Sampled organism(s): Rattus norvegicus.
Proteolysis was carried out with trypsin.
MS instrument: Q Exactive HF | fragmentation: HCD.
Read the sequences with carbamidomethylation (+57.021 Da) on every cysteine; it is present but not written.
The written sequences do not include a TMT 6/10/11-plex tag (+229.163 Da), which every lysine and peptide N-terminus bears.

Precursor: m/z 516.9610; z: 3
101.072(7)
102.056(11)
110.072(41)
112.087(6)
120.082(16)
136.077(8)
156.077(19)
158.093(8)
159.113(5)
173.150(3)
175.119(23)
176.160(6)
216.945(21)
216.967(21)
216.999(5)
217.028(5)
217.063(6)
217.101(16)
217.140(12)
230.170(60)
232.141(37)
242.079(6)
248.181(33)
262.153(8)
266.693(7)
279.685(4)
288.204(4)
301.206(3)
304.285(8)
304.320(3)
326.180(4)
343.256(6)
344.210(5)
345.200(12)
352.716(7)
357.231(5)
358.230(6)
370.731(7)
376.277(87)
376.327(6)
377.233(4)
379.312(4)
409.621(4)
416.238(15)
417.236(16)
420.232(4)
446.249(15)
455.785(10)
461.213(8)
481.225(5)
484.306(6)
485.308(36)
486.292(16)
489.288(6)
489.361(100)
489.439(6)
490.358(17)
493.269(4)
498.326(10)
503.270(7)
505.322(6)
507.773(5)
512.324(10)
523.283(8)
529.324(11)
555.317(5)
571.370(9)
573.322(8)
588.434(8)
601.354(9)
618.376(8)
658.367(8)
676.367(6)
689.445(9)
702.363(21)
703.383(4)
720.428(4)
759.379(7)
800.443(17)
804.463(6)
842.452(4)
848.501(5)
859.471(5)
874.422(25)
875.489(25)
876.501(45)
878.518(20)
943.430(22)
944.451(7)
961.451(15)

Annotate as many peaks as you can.
immonium Q: 101.072
immonium E: 102.056
intact tag: 230.170
b_1: 358.230
y_1: 376.277
b_2: 486.292
y_2: 489.361
y_8-H2O++: 523.283
b_3-H2O: 555.317
b_3: 573.322
y_3: 588.434
b_4: 702.363
b_5: 759.379
b_6: 874.422
b_7-H2O: 943.430
b_7: 961.451

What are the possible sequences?
QQSEGDSVIK
Reliability: near certain
Other candidates: none found

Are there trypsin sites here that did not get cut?
None.

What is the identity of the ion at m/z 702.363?
The peak at m/z 702.363 is the ion b_4, which here means the first 4 residues (QQSE), charge 1+.

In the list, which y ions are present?
y1, y2 and y3.